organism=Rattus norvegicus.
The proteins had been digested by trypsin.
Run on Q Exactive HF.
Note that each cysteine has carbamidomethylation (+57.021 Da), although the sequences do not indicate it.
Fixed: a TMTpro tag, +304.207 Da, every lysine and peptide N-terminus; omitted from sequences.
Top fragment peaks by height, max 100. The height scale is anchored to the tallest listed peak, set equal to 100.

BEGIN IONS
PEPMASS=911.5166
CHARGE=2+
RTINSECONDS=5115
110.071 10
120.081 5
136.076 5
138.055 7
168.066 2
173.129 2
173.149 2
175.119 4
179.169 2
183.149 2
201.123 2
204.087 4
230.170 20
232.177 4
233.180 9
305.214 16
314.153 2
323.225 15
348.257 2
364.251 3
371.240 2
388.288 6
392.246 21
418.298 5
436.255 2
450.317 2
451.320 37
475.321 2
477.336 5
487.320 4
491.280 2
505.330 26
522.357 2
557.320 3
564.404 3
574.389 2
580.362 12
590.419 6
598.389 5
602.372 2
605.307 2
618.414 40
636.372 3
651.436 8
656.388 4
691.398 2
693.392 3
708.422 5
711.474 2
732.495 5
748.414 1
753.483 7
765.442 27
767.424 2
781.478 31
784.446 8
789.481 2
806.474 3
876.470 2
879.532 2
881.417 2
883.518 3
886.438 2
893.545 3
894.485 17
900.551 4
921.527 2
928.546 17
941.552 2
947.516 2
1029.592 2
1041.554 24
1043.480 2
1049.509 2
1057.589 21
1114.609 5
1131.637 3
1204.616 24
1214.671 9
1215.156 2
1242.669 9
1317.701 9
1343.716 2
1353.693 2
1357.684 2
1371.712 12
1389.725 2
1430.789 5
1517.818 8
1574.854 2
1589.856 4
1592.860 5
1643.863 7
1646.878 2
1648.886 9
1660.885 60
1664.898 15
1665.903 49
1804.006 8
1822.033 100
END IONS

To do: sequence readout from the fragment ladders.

A precursor at m/z 911.5166 with charge 2+ means a neutral mass of 1821.019 Da.

Reading the y ions from the C-terminus, with water plus a proton (19.018) as the start:
y1 451.320: +432.302 = K(+304.21)
y2 580.362: +129.042 = E
y3 708.422: +128.060 = Q
y4 765.442: +57.020 = G
y5 894.485: +129.043 = E
y6 1041.554: +147.069 = F
y7 1204.616: +163.062 = Y
y8 1317.701: +113.085 = L/I
y9 1430.789: +113.088 = L/I
MH+ - last y ion: 391.24 = S with the terminal +304.21

We read the b series from the N-terminus, starting from a proton (1.007):
b1 392.246: +391.239 = S with the terminal +304.21
b2 505.330: +113.084 = L/I
b3 618.414: +113.084 = L/I
b4 781.478: +163.064 = Y
b5 928.546: +147.068 = F
b6 1057.589: +129.043 = E
b7 1114.609: +57.020 = G
b8 1242.669: +128.060 = Q
b9 1371.712: +129.043 = E
Subtracting water and the last b ion from MH+: 432.30 = K(+304.21)

Spectrum assigned to SLLYFEGQEK (calc. 1821.017 Da). The masses do not tell L from I, so that choice is not read from the ladders.

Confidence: 99%
Marked peaks: 120.081 [imm. F], 136.076 [imm. Y], 305.214 [intact tag], 364.251 [a1], 392.246 [b1], 451.320 [y1], 477.336 [a2], 487.320 [b2-H2O], 505.330 [b2], 580.362 [y2], 590.419 [a3], 618.414 [b3], 691.398 [y3-NH3], 708.422 [y3], 748.414 [y4-NH3], 753.483 [a4], 765.442 [y4], 781.478 [b4], 876.470 [y5-H2O], 894.485 [y5], 900.551 [a5], 928.546 [b5], 1029.592 [a6], 1041.554 [y6], 1057.589 [b6], 1114.609 [b7], 1204.616 [y7], 1214.671 [a8], 1242.669 [b8], 1317.701 [y8], 1343.716 [a9], 1353.693 [b9-H2O], 1371.712 [b9], 1430.789 [y9], 1822.033 [precursor]